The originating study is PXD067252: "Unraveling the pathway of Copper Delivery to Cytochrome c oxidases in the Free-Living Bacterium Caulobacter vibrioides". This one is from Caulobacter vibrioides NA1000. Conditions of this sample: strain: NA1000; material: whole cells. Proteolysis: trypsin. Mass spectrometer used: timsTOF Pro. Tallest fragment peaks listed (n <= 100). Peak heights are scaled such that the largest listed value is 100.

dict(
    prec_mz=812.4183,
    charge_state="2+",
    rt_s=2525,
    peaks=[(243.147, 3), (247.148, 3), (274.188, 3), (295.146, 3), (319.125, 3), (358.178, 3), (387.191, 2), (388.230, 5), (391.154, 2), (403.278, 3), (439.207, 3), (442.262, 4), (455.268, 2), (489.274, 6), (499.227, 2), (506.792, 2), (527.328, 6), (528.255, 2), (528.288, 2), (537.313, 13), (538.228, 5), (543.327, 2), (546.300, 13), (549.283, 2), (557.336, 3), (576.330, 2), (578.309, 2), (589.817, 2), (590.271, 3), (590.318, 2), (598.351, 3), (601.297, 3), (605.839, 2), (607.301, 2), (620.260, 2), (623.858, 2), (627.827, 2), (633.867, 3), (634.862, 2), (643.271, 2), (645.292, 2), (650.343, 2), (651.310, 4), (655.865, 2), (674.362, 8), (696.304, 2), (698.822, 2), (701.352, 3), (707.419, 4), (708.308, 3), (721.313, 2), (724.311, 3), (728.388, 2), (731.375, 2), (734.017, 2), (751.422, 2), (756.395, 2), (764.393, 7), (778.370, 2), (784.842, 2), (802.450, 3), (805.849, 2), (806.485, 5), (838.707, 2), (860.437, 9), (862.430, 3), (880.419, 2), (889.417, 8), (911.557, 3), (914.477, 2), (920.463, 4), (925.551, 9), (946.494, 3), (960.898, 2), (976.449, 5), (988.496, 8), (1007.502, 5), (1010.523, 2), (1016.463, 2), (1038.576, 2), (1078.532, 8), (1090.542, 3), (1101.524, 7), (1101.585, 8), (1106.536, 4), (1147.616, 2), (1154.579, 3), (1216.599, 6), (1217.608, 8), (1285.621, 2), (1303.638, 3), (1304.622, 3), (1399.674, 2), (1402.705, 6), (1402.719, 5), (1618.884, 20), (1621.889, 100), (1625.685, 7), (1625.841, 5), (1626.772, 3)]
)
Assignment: LIDQFFWQGTNVR
Reliability: 90%
Mods: none
Calculated monoisotopic mass: 1622.8205 Da
Matched intensity: 15%
Organism: Caulobacter vibrioides
Precursor neutral mass: 1622.822 Da
Peptide ends: one end was not made by the enzyme
Ions assigned: y2 (274.188) | y3 (388.230) | y4 (489.274) | y5 (546.300) | y6 (674.362) | y7 (860.437) | y8 (1007.502) | y9 (1154.579) | b6 (764.393) | b8 (1078.532) | y5-H2O (528.288)